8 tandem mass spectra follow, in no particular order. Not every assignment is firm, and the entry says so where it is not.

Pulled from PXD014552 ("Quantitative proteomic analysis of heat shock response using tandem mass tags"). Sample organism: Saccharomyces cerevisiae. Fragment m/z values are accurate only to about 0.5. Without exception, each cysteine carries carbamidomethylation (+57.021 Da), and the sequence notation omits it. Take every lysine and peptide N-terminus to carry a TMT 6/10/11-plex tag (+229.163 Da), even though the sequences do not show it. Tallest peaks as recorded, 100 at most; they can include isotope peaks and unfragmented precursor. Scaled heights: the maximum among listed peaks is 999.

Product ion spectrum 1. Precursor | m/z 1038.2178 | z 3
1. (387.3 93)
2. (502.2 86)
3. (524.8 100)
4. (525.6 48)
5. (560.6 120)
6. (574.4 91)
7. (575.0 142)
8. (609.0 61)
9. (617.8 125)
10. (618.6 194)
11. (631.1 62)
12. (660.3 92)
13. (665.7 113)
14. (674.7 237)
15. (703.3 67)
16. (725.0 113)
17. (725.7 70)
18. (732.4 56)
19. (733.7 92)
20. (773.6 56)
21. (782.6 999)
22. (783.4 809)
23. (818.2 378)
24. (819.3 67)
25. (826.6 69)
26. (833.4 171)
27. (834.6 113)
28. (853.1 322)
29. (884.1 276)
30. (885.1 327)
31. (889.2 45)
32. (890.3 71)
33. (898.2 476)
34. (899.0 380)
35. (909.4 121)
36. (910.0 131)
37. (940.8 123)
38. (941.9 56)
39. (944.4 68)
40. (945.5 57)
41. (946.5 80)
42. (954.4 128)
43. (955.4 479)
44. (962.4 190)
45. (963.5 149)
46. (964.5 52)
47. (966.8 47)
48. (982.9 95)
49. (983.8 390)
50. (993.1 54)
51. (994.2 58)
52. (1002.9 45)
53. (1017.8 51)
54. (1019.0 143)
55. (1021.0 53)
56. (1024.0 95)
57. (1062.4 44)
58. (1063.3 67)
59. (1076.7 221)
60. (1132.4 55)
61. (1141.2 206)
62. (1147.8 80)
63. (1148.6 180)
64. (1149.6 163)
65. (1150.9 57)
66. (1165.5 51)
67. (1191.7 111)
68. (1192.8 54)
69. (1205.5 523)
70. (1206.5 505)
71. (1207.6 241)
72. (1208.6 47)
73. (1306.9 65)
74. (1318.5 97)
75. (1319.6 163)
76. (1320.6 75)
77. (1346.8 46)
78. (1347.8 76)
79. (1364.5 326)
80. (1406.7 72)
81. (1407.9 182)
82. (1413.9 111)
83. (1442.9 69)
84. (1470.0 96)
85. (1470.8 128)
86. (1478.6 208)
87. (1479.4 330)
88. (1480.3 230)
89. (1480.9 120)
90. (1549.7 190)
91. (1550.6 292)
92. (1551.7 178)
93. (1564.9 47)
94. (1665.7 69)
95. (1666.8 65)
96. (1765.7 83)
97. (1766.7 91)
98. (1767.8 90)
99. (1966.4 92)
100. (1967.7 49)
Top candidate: AGLKYGVSITDACIGWETTEDVLR (prob. 0.99)
Mods: only the fixed ones | Calculated monoisotopic mass: 3111.6316 Da | Precursor error: -0.0 ppm | Bonds covered: 17 of 23 | Protein's organism: Saccharomyces cerevisiae
Fragment matches:
| m/z | ion |
|---|---|
| 387.3 | y3 |
| 502.2 | y4 |
| 732.4 | y6 |
| 833.4 | y7 |
| 962.4 | y8 |
| 1148.6 | y9 |
| 1205.5 | y10 |
| 1318.5 | y11 |
| 1478.6 | y12 |
| 1549.7 | y13 |
| 1765.7 | y15 |
| 983.8 | y17^2+ |
| 1406.7 | y23^2+ |
| 524.8 | b6^2+ |
| 1147.8 | b7 |
| 574.4 | b7^2+ |
| 617.8 | b8^2+ |
| 1347.8 | b9 |
| 674.7 | b9^2+ |
| 725.0 | b10^2+ |
| 782.6 | b11^2+ |
| 818.2 | b12^2+ |
| 898.2 | b13^2+ |
| 954.4 | b14^2+ |
| 982.9 | b15^2+ |
| 1470.0 | b23^2+ |
| 944.4 | y8-H2O |
| 1024.0 | y18-H2O^2+ |
| 834.6 | y7 M+1 |
| 963.5 | y8 M+1 |
| 1149.6 | y9 M+1 |
| 1766.7 | y15 M+1 |

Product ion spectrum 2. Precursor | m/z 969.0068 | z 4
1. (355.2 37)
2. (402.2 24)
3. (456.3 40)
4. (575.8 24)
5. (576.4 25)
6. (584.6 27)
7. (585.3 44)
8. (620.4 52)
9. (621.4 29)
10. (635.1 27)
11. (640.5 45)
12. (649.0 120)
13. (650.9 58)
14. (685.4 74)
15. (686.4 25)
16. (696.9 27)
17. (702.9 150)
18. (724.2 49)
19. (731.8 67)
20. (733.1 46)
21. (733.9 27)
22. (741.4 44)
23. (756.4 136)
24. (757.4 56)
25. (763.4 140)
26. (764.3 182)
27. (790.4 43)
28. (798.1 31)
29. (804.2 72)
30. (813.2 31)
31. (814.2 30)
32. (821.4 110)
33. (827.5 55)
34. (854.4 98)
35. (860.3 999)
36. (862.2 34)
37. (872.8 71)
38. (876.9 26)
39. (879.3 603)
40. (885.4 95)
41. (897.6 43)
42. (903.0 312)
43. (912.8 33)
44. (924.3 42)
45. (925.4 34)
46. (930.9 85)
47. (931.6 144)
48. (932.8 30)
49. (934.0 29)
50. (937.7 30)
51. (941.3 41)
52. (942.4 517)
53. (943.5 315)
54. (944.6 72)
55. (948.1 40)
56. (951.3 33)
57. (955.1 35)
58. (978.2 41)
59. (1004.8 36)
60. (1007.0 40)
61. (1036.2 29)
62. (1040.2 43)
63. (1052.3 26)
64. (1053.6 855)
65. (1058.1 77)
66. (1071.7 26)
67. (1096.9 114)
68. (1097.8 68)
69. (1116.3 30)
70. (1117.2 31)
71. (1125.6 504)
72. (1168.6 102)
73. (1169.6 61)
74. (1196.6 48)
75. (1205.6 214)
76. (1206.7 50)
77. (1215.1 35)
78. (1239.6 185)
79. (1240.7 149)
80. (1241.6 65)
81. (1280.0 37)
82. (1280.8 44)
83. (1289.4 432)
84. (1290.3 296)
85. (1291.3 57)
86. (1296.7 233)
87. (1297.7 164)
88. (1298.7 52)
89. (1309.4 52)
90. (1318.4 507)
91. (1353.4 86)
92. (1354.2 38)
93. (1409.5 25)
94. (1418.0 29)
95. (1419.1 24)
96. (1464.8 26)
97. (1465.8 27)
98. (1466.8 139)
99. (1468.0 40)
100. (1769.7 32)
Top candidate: LIEGNWPEAGPACGSPFGYDPEGKTVGILGLGR (prob. 0.99)
Mods: only the fixed ones | Calculated monoisotopic mass: 3871.9973 Da | Precursor error: +0.2 ppm | Bonds covered: 14 of 32 | Protein's organism: Saccharomyces cerevisiae
Fragment matches:
| m/z | ion |
|---|---|
| 402.2 | y4 |
| 685.4 | y7 |
| 885.4 | y9 |
| 763.4 | y13^2+ |
| 930.9 | y16^2+ |
| 1125.6 | y20^2+ |
| 1205.6 | y21^2+ |
| 1289.4 | y23^2+ |
| 860.3 | y23^3+ |
| 879.3 | y24^3+ |
| 1353.4 | y25^2+ |
| 456.3 | b2 |
| 585.3 | b3 |
| 756.4 | b5 |
| 942.4 | b6 |
| 1168.6 | b8 |
| 1239.6 | b9 |
| 1296.7 | b10 |
| 649.0 | b10^2+ |
| 1464.8 | b12 |
| 1007.0 | b17^2+ |
| 821.4 | y14^2+ or y22-H2O^3+ |
| 1096.9 | y19^2+ or y30^3+ |
| 686.4 | y7 M+1 |
| 757.4 | b5 M+1 |
| 943.5 | b6 M+1 |
| 1169.6 | b8 M+1 |
| 1297.7 | b10 M+1 |
| 1465.8 | b12 M+1 |

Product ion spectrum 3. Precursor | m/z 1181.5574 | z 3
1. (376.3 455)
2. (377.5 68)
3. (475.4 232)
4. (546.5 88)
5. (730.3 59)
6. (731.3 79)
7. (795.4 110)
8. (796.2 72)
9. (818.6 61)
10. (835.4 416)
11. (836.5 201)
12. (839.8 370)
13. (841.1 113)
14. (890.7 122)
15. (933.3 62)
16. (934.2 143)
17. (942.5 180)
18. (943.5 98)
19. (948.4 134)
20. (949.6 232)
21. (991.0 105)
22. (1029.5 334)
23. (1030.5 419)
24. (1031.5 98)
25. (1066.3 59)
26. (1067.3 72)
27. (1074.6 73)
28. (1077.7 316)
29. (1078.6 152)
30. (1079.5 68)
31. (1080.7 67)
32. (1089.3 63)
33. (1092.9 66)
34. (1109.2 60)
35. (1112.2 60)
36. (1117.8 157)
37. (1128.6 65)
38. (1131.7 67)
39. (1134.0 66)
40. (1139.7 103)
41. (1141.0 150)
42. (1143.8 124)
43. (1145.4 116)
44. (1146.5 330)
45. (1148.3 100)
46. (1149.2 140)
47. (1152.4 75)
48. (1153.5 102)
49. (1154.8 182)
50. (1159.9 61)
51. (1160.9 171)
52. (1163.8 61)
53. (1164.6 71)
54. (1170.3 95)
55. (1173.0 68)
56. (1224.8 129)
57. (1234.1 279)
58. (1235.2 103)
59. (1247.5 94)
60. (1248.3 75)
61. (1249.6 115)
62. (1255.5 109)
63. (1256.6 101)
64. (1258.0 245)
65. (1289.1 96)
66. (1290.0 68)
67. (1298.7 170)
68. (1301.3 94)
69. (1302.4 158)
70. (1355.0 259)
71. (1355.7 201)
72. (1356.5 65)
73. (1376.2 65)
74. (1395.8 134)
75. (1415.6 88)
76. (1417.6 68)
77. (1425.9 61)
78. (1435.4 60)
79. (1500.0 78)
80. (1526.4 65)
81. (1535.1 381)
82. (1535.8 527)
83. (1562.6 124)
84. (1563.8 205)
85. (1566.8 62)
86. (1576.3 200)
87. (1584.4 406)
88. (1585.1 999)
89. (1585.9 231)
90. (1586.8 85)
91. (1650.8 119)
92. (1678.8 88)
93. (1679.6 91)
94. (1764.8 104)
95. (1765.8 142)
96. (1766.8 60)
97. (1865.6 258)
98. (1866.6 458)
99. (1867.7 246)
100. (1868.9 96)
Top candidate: WSYEFSPECFSDTPGEFAVEICEAVK (prob. 0.99)
Mods: only the fixed ones | Calculated monoisotopic mass: 3541.6464 Da | Precursor error: +1.1 ppm | Bonds covered: 15 of 25
Fragment matches:
| m/z | ion |
|---|---|
| 376.3 | y1 |
| 475.4 | y2 |
| 546.5 | y3 |
| 835.4 | y5 |
| 948.4 | y6 |
| 1077.7 | y7 |
| 1247.5 | y9 |
| 839.8 | y13^2+ |
| 991.0 | y16^2+ |
| 1258.0 | y20^2+ |
| 1301.3 | y21^2+ |
| 795.4 | b4 |
| 942.5 | b5 |
| 1029.5 | b6 |
| 1255.5 | b8 |
| 1415.6 | b9 |
| 1562.6 | b10 |
| 1764.8 | b12 |
| 933.3 | b13^2+ |
| 1355.0 | b21^2+ |
| 1535.1 | b24^2+ |
| 1584.4 | b25^2+ |
| 818.6 | y5-NH3 |
| 1139.7 | b17-H2O^2+ |
| 1224.8 | b19-H2O^2+ |
| 1289.1 | b20-H2O^2+ |
| 377.5 | y1 M+1 |
| 796.2 | b4 M+1 |
| 836.5 | y5 M+1 |
| 943.5 | b5 M+1 |
| 1078.6 | y7 M+1 |
| 1248.3 | y9 M+1 |
| 1256.6 | b8 M+1 |
| 1765.8 | b12 M+1 |

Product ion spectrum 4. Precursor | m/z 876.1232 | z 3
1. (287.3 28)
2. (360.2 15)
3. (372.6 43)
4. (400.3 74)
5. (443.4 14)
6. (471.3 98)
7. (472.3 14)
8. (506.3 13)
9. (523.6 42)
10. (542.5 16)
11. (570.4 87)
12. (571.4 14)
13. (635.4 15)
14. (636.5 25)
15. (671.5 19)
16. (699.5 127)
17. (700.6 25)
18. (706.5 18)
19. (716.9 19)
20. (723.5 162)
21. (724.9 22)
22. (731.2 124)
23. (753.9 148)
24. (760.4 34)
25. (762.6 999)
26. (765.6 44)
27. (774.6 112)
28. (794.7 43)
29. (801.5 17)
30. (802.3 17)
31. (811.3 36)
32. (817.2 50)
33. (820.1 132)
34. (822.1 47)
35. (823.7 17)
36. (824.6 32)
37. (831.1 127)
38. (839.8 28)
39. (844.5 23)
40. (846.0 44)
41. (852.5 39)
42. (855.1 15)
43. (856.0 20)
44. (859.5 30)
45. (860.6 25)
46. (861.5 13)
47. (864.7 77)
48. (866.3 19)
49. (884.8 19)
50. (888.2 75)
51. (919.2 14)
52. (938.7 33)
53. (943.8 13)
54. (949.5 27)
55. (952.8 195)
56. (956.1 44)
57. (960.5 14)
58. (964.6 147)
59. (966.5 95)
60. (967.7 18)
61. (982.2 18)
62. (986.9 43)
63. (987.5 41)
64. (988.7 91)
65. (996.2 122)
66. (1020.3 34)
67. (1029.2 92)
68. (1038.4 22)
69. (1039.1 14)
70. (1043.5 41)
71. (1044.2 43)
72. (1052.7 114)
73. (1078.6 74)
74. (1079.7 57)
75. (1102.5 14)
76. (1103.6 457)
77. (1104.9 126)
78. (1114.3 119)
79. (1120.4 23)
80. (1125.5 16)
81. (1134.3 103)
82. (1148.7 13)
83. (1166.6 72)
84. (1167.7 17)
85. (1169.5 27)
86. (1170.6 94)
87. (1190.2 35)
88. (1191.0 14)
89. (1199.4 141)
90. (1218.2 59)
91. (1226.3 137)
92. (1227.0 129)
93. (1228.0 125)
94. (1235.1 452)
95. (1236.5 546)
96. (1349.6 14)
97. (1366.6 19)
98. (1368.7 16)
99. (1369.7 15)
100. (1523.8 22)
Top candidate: GLAVECEDKSINESLYANR (prob. 0.99)
Mods: only the fixed ones | Calculated monoisotopic mass: 2625.3474 Da | Precursor error: +0.1 ppm | Bonds covered: 17 of 18 | Protein's organism: Saccharomyces cerevisiae
Fragment matches:
| m/z | ion |
|---|---|
| 636.5 | y5 |
| 723.5 | y6 |
| 852.5 | y7 |
| 966.5 | y8 |
| 1166.6 | y10 |
| 1523.8 | y11 |
| 762.6 | y11^2+ |
| 820.1 | y12^2+ |
| 964.6 | y14^2+ |
| 1029.2 | y15^2+ |
| 1078.6 | y16^2+ |
| 1114.3 | y17^2+ |
| 1170.6 | y18^2+ |
| 287.3 | b1 |
| 400.3 | b2 |
| 471.3 | b3 |
| 570.4 | b4 |
| 699.5 | b5 |
| 859.5 | b6 |
| 1103.6 | b8 |
| 731.2 | b9^2+ |
| 774.6 | b10^2+ |
| 831.1 | b11^2+ |
| 888.2 | b12^2+ |
| 952.8 | b13^2+ |
| 996.2 | b14^2+ |
| 1052.7 | b15^2+ |
| 1134.3 | b16^2+ |
| 1227.0 | b18^2+ |
| 949.5 | y8-NH3 |
| 472.3 | b3 M+1 |
| 571.4 | b4 M+1 |
| 700.6 | b5 M+1 |
| 967.7 | y8 M+1 |
| 1167.7 | y10 M+1 |

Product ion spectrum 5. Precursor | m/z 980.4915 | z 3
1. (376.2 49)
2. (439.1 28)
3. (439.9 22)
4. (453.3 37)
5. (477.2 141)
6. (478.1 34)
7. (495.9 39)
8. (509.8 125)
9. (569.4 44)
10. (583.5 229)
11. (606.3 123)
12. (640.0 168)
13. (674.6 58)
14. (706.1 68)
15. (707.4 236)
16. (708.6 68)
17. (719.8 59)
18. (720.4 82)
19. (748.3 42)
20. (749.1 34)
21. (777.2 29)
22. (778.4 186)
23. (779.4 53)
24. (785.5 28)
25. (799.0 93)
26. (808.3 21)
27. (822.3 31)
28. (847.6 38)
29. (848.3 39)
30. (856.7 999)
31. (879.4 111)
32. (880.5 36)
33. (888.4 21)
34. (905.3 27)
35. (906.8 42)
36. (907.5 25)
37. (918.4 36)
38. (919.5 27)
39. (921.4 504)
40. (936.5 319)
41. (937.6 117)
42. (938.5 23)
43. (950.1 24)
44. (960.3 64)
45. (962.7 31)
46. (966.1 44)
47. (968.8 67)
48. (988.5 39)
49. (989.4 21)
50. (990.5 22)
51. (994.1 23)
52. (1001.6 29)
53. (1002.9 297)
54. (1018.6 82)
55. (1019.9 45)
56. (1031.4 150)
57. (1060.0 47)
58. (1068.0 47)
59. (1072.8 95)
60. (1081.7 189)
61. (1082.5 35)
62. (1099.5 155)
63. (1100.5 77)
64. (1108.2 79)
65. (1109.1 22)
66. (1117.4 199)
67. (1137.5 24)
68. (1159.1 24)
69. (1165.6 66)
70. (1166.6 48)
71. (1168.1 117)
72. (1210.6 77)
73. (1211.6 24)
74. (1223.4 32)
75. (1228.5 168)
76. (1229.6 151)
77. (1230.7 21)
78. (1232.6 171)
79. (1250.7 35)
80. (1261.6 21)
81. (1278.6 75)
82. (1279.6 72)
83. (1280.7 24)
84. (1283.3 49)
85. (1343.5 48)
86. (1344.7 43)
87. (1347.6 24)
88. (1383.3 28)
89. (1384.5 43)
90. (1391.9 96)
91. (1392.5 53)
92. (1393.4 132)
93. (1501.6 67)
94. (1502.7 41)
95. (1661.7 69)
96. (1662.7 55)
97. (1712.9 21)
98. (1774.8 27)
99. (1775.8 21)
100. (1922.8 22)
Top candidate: GRNYNALFICGTDEYGTATETK (prob. 0.99)
Mods: only the fixed ones | Calculated monoisotopic mass: 2938.4537 Da | Precursor error: -0.3 ppm | Bonds covered: 17 of 21 | Protein's organism: Saccharomyces cerevisiae
Fragment matches:
| m/z | ion |
|---|---|
| 376.2 | y1 |
| 477.2 | y2 |
| 606.3 | y3 |
| 707.4 | y4 |
| 778.4 | y5 |
| 879.4 | y6 |
| 936.5 | y7 |
| 1099.5 | y8 |
| 1228.5 | y9 |
| 1343.5 | y10 |
| 1501.6 | y12 |
| 1661.7 | y13 |
| 1774.8 | y14 |
| 720.4 | b4 |
| 905.3 | b6 |
| 453.3 | b6^2+ |
| 1018.6 | b7 |
| 509.8 | b7^2+ |
| 1165.6 | b8 |
| 583.5 | b8^2+ |
| 1278.6 | b9 |
| 640.0 | b9^2+ |
| 719.8 | b10^2+ |
| 748.3 | b11^2+ |
| 799.0 | b12^2+ |
| 856.7 | b13^2+ |
| 921.4 | b14^2+ |
| 1002.9 | b15^2+ |
| 1031.4 | b16^2+ |
| 1081.7 | b17^2+ |
| 1117.4 | b18^2+ |
| 1232.6 | b20^2+ |
| 918.4 | y7-H2O |
| 1210.6 | y9-H2O |
| 1001.6 | b7-NH3 |
| 1072.8 | b17-H2O^2+ or b17-NH3^2+ |
| 478.1 | y2 M+1 |
| 779.4 | y5 M+1 |
| 880.5 | y6 M+1 |
| 937.6 | y7 M+1 |
| 1100.5 | y8 M+1 |
| 1166.6 | b8 M+1 |
| 1229.6 | y9 M+1 |
| 1279.6 | b9 M+1 |
| 1344.7 | y10 M+1 |
| 1502.7 | y12 M+1 |
| 1662.7 | y13 M+1 |
| 1775.8 | y14 M+1 |

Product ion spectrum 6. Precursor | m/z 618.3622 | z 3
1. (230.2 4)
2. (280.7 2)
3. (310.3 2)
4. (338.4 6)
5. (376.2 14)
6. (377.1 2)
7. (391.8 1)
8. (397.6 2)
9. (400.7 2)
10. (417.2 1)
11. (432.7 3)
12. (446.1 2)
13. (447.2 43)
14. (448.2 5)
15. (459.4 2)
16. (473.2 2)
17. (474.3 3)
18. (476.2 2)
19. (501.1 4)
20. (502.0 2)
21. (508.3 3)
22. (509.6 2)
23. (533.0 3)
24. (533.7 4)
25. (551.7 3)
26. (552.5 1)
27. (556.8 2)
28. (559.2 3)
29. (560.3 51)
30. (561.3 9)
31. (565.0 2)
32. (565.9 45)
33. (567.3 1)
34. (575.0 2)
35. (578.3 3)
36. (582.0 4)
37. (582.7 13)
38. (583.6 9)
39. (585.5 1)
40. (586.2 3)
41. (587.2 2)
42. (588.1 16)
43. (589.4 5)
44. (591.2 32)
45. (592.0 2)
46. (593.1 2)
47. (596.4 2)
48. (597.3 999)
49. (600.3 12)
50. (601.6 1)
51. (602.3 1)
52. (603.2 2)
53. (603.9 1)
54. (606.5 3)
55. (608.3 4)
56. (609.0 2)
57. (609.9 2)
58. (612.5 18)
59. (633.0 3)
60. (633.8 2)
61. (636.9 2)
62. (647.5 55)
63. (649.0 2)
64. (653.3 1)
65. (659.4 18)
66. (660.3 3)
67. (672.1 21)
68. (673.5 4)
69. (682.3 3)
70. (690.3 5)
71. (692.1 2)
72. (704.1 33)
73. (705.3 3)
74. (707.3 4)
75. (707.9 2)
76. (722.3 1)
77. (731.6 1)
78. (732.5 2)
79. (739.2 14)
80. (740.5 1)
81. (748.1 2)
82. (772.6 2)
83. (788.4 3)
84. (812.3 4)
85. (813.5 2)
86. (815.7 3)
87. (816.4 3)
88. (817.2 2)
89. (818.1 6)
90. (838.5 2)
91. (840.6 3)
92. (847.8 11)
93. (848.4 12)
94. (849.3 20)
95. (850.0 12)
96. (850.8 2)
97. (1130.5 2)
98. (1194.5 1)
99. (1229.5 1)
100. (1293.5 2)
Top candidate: unknown

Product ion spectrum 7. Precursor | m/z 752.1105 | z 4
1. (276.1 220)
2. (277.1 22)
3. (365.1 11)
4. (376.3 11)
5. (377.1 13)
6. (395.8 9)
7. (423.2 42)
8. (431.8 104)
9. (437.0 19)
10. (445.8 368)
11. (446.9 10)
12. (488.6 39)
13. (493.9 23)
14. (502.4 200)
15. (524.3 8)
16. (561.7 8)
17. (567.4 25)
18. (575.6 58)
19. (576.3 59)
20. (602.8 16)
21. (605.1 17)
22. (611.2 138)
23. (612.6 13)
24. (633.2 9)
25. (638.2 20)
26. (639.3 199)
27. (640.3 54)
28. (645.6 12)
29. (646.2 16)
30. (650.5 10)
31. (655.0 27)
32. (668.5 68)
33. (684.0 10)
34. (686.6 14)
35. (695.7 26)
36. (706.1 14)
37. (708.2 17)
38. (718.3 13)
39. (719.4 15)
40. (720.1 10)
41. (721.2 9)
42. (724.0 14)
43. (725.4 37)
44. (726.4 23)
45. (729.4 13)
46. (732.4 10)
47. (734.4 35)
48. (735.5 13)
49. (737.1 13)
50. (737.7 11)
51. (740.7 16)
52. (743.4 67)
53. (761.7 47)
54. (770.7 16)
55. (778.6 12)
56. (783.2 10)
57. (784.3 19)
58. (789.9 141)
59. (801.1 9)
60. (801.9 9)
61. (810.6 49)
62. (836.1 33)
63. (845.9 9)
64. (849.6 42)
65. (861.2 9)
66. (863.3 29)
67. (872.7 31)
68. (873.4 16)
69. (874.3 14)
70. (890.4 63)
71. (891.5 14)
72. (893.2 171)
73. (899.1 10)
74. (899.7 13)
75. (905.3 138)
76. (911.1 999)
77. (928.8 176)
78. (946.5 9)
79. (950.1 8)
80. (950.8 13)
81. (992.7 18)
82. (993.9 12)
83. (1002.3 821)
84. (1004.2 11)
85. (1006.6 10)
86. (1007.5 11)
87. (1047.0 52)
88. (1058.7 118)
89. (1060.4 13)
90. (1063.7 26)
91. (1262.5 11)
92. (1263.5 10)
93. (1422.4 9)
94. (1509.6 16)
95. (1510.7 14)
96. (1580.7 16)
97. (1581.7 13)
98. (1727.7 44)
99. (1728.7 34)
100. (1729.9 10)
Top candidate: FFDNHIFASCSDDNILRFWDTR (prob. 0.99)
Mods: only the fixed ones | Calculated monoisotopic mass: 3004.4129 Da | Precursor error: -0.0 ppm | Bonds covered: 9 of 21 | Protein's organism: Saccharomyces cerevisiae
Fragment matches:
| m/z | ion |
|---|---|
| 276.1 | y2 |
| 849.6 | y13^2+ |
| 928.8 | y15^2+ |
| 1002.3 | y16^2+ |
| 1058.7 | y17^2+ |
| 789.9 | y19^3+ |
| 639.3 | b3 |
| 890.4 | b5 |
| 445.8 | b5^2+ |
| 502.4 | b6^2+ |
| 655.0 | b9^2+ |
| 836.1 | b12^2+ |
| 1063.7 | b16^2+ |
| 810.6 | b18^3+ |
| 911.1 | b20^3+ |
| 863.3 | y6-NH3 |
| 431.8 | y6-H2O^2+ |
| 725.4 | a4 |
| 611.2 | a3 or b8^2+ |
| 893.2 | y14^2+ or b13^2+ |
| 640.3 | b3 M+1 |
| 891.5 | b5 M+1 |

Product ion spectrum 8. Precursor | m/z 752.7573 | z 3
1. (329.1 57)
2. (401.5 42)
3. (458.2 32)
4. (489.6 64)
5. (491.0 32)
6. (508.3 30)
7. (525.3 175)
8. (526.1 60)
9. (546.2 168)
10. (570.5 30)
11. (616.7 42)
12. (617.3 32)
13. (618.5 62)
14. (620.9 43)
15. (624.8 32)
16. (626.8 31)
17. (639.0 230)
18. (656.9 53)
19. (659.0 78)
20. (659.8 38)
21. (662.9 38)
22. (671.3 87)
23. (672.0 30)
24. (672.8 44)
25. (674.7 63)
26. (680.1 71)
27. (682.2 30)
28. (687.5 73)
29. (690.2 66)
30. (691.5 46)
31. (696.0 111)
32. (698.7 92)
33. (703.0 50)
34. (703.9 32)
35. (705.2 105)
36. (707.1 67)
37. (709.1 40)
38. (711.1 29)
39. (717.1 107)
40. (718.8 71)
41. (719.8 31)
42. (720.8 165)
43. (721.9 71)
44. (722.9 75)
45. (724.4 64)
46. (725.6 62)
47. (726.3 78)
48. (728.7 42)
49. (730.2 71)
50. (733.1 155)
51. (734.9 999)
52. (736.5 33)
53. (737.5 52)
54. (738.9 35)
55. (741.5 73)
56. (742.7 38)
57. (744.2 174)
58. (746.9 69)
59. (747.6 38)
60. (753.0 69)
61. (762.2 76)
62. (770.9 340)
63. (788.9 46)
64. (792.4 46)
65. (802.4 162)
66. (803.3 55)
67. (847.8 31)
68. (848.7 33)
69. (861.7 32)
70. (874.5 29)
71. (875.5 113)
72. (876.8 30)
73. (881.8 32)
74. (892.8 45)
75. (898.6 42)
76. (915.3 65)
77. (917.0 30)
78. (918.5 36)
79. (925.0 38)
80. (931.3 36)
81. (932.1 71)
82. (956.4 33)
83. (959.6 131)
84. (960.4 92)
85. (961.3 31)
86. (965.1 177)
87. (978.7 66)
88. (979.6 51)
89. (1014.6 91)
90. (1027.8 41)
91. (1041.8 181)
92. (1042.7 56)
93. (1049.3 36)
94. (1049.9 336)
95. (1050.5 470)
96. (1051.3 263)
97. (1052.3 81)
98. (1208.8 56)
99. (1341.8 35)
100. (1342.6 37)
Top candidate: VCANQIYEAIKLGYR (prob. 0.99)
Mods: only the fixed ones | Calculated monoisotopic mass: 2255.2502 Da | Precursor error: -0.1 ppm | Bonds covered: 8 of 14 | Protein's organism: Saccharomyces cerevisiae
Fragment matches:
| m/z | ion |
|---|---|
| 508.3 | y4 |
| 978.7 | y6 |
| 1049.9 | y7 |
| 525.3 | y7^2+ |
| 1341.8 | y9 |
| 671.3 | y9^2+ |
| 329.1 | b1 |
| 802.4 | b5 |
| 960.4 | b13^2+ |
| 1041.8 | b14^2+ |
| 875.5 | b11^2+ or y13-H2O^2+ |
| 803.3 | b5 M+1 |
| 979.6 | y6 M+1 |